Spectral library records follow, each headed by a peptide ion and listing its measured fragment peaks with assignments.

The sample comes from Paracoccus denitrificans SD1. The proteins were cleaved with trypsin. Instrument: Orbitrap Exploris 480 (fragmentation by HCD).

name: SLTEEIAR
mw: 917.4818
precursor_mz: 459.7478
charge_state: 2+
mz: [70.066, 72.082, 74.061, 79.820, 84.045, 84.081, 86.097, 87.056, 101.071, 102.055, 110.072, 120.081, 127.087, 129.102, 130.086, 136.076, 143.118, 147.112, 149.045, 155.081, 157.097, 159.092, 167.055, 171.113, 173.129, 175.119, 182.129, 183.113, 185.092, 185.165, 187.144, 200.140, 201.123, 203.102, 215.139, 217.134, 225.043, 231.097, 232.140, 239.095, 246.156, 272.175, 295.104, 299.062, 303.155, 350.685, 359.238, 359.690, 403.212, 407.227, 450.744, 451.237, 488.283, 503.257, 531.270, 605.304, 617.324, 618.301, 692.335, 700.367, 715.435, 718.373, 728.357, 765.371]
RelativeIntensity: [18, 12, 11, 3, 8, 4, 46, 2, 3, 3, 6, 13, 19, 9, 3, 8, 6, 3, 4, 20, 3, 4, 10, 2, 100, 14, 3, 4, 3, 3, 4, 5, 28, 9, 4, 3, 10, 6, 4, 11, 13, 3, 4, 7, 7, 3, 9, 3, 11, 4, 8, 6, 16, 3, 3, 4, 18, 21, 7, 3, 3, 57, 3, 15]
ion: [null, null, "immonium T", null, "immonium E-H2O", null, "immonium L/I", null, null, "immonium E", null, null, null, null, null, null, null, null, null, null, null, null, null, null, "a2", "y1", null, "b2-H2O", null, null, "internal LT-CO", null, "b2", "internal TE-CO", "internal LT", null, null, "internal TE", null, null, "y2", null, null, null, null, "y6-H2O++", "y3", "y6++", null, "y7-H2O++", "parent-H2O++", "parent-NH3++", "y4", null, null, null, "y5", null, null, "y6-H2O", null, "y6", null, null]
Probability correct: 99%